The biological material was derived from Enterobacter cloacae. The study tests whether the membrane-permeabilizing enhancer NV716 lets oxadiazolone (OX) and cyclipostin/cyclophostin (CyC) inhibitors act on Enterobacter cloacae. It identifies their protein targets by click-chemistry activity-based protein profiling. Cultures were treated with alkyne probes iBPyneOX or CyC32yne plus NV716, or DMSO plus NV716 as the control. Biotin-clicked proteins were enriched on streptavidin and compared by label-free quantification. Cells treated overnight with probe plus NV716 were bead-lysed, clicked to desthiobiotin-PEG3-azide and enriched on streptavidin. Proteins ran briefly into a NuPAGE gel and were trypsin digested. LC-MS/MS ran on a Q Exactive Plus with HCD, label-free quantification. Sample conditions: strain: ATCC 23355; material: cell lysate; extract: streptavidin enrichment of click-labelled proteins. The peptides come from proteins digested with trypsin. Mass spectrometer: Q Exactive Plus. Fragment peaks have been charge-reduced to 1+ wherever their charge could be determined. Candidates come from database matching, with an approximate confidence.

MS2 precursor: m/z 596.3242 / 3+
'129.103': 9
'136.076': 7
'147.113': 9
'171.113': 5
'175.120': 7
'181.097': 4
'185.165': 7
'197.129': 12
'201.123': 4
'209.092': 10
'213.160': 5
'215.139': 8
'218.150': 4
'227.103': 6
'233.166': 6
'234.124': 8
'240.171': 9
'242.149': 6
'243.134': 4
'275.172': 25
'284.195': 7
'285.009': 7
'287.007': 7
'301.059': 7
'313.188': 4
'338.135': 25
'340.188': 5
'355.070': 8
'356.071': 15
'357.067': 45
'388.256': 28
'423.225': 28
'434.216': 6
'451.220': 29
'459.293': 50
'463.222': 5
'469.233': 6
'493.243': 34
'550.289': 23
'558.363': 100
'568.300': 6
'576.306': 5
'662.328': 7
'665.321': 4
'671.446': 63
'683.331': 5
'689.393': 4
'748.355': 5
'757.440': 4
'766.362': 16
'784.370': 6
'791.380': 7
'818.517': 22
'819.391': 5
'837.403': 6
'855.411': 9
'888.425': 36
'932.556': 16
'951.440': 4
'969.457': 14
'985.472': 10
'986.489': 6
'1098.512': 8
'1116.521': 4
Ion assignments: 147.11 -> y1, 218.15 -> y2, 275.17 -> y3, 388.26 -> y4, 459.29 -> y5, 558.36 -> y6, 671.45 -> y7, 818.52 -> y8, 932.56 -> y9, 227.10 -> b2, 469.23 -> b4, 568.30 -> b5, 683.33 -> b6, 784.37 -> b7, 855.41 -> b8, 969.46 -> b9, 1116.52 -> b10, 129.10 -> y1-H2O, 201.12 -> y2-NH3, 209.09 -> b2-H2O, 338.14 -> b3-H2O, 451.22 -> b4-H2O, 550.29 -> b5-H2O, 665.32 -> b6-H2O, 766.36 -> b7-H2O, 837.40 -> b8-H2O, 951.44 -> b9-H2O, 1098.51 -> b10-H2O, 171.11 -> int(VA), 185.17 -> int(IV-CO), 213.16 -> int(IV), 215.14 -> int(EI-CO), 242.15 -> int(ALG), 243.13 -> int(EI), 284.20 -> int(LVA), 313.19 -> int(ALGA), 340.19 -> int(PEI)
Match: EPEIVDTANFLVALGAK
Match probability: 0.99
Alternatives: nothing close
Elemental formula: C81H131N19O26
Calculated mass: 1785.9513 Da
Precursor neutral mass: 1785.951 Da
Stretches of unproven order: E1-P2, E3-I4